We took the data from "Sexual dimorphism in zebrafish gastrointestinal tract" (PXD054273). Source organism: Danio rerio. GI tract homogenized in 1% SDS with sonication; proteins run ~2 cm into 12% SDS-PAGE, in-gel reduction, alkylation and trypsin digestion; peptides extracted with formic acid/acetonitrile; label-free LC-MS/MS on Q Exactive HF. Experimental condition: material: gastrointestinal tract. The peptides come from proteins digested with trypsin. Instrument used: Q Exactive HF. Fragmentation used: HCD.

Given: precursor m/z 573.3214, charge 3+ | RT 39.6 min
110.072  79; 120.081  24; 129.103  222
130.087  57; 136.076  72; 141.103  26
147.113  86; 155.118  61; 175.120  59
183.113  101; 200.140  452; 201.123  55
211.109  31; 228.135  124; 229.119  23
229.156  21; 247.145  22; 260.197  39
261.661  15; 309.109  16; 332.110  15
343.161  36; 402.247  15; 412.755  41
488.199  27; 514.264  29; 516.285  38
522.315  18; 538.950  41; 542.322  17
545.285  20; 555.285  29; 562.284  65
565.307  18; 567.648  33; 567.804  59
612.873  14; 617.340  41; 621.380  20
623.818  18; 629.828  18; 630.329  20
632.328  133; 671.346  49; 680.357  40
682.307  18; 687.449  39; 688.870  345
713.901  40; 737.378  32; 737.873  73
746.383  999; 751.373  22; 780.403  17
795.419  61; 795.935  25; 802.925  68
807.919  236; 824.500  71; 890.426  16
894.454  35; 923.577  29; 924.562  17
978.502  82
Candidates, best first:
1. KYSDSTLVHINTVIK | confident
Mass error: +0.8 ppm
Bond coverage: 10 of 14
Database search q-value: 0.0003
Taxon: Danio rerio
Precursor neutral mass: 1716.942 Da
Cleavage: one end was not made by the enzyme
Order taken from the database: K1-Y2, S3-D4, S5-T6, I10-N11
Ion assignments: {"110.072": "imm. H", "129.103": "y1-H2O", "130.087": "y1-NH3", "136.076": "imm. Y", "147.113": "y1", "260.197": "y2", "412.755": "y7(2+)", "567.648": "precursor-NH3(3+)", "612.873": "y11(2+)", "629.828": "b11(2+)", "630.329": "b11(2+) M+1", "671.346": "b12-H2O(2+)", "680.357": "b12(2+)", "682.307": "b6", "687.449": "y6", "713.901": "y13(2+)", "824.500": "y7", "894.454": "b8", "923.577": "y8"}